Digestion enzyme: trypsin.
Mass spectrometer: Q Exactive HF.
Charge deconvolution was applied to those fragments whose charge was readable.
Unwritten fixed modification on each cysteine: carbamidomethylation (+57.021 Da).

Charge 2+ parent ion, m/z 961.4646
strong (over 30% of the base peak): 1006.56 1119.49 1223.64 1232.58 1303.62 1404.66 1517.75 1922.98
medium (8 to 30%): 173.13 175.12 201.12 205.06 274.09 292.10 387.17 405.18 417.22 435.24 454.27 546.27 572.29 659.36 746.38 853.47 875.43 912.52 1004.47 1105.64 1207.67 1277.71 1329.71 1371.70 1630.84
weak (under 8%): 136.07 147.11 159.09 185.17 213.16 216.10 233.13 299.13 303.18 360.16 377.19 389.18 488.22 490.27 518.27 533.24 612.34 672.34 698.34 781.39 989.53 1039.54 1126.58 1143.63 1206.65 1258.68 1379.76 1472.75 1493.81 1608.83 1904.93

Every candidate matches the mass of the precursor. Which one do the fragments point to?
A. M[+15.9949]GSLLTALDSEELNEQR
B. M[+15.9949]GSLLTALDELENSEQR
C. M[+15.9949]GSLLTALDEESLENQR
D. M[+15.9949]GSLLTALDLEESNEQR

The answer is C. The b and y ions that match come to 15 for A, 14 for B, 17 for C and 14 for D.

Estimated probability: 99%
Fragment ions:
175.12 y1
303.18 y2
417.22 y3
659.36 y5
746.38 y6
875.43 y7
1004.47 y8
1119.49 y9
1232.58 y10
1303.62 y11
1404.66 y12
1517.75 y13
1630.84 y14
205.06 b2
292.10 b3
405.18 b4
518.27 b5
274.09 b3-H2O
387.17 b4-H2O
454.27 b5-CH4SO
672.34 b7-H2O
377.19 a4
490.27 a5
173.13 internal SL-CO
201.12 internal SL